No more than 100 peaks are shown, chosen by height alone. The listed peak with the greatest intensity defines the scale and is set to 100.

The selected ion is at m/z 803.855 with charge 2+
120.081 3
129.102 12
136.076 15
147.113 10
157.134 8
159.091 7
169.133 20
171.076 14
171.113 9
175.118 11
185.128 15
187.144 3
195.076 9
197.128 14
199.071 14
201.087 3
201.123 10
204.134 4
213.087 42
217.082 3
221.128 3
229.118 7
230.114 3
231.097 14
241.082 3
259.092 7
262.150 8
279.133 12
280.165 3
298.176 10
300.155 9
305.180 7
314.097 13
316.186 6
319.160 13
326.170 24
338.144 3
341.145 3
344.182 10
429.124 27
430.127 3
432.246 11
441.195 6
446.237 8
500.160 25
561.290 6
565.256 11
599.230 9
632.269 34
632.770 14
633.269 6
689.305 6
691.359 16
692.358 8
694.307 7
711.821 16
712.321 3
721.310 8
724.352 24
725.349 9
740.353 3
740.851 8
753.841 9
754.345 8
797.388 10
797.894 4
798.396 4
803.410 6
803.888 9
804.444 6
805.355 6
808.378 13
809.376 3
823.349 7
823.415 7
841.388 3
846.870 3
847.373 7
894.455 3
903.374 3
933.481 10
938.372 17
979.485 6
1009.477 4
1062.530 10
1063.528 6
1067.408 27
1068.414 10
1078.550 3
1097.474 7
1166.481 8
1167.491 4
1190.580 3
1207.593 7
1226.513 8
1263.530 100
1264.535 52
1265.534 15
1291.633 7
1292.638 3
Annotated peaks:
y1 175.118
b2-18 213.087
b2 231.097
y2 262.150
a3 316.186
b3-18 326.170
b3 344.182
internal PVED 441.195
y5 565.256
y11^2 632.269
y11^2 13C 632.770
y11^2 13C2 633.269
y6 694.307
y7 823.349
y8 938.372
y9 1067.408
y9 13C 1068.414
y10 1166.481
y10 13C 1167.491
y11 1263.530
y11 13C 1264.535
y11 13C2 1265.534
First choice: (ac)-STLPVEDEESSESR (secure)
Calculated monoisotopic mass: 1605.7006 Da
Matched intensity: 41%
Bond coverage: 10 of 13
Source protein: General transcription factor II-I (GTF2I, P78347)
Taxon: Homo sapiens
Residues the ladder does not order: S1-T2, S10-E12

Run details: In terms of species, the sample is from Homo sapiens. Recorded for this sample: strain: K562; treatment: none (nuclear proteome); extract: nuclear extract, FASP digest; method: label-free, SAX fractionation; fraction: SAX pH 3. Precursors were fragmented using HCD.